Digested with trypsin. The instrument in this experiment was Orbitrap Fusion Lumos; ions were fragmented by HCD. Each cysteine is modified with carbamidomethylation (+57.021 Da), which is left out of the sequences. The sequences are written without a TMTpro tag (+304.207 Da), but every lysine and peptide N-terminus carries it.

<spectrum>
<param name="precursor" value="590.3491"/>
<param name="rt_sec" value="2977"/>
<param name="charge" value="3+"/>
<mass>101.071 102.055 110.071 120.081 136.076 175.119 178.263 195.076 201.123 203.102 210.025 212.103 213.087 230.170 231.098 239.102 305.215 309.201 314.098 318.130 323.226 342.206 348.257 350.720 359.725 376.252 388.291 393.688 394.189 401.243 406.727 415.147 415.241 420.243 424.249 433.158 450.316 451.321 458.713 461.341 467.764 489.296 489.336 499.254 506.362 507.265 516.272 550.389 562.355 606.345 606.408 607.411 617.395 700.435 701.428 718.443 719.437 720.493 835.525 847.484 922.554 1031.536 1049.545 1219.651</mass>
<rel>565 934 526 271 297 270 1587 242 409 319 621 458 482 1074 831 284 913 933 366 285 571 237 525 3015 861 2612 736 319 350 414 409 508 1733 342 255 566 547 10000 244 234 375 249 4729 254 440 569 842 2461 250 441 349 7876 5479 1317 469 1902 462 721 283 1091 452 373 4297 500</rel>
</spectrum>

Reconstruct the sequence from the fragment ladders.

The precursor is at m/z 590.3491, its charge is 3+, and its neutral mass is 1768.025 Da.

y ladder, starting at 19.018 for water plus a proton, read from the C-terminus:
y1 451.321: +432.303 = K(+304.21)
y2 550.389: +99.068 = V
y3 607.411: +57.022 = G
y4 720.493: +113.082 = L/I
y5 835.525: +115.032 = D
y6 922.554: +87.029 = S
Taking the last y ion from MH+ leaves 846.48 = a gap, left open

b series, read from the N-terminus, beginning at a proton (1.007):
b1 376.252: +375.245 = A with the terminal +304.21
b2 489.336: +113.084 = L/I
b3 617.395: +128.059 = Q
b4 718.443: +101.048 = T
b5 847.484: +129.041 = E
b7 1049.545: +202.061 = a gap (could be A + M, or D + S, in either order)
b9 1219.651: +170.106 = a gap (could be A + V, or G + L/I, in either order)
Subtract the last b ion from the whole peptide (MH+, less water): 531.37 = a gap (could be K(+304.21) + V, in either order)

The matching sequence is AIQTESDLGVK, which has a calculated mass of 1768.023 Da. Note that the steps do not separate L from I.

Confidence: 99%
What each peak is:
  451.32 y1
  550.39 y2
  607.41 y3
  720.49 y4
  835.53 y5
  922.55 y6
  376.25 b1
  489.34 b2
  617.40 b3
  718.44 b4
  847.48 b5
  1049.55 b7
  1219.65 b9
  700.44 b4-H2O
  1031.54 b7-H2O
  348.26 a1
  461.34 a2
  203.10 TE-CO internal
  213.09 TE-H2O internal
  231.10 TE internal
  318.13 TES internal
  433.16 TESD internal
  101.07 imm. Q
  102.06 imm. E
  305.22 cleaved tag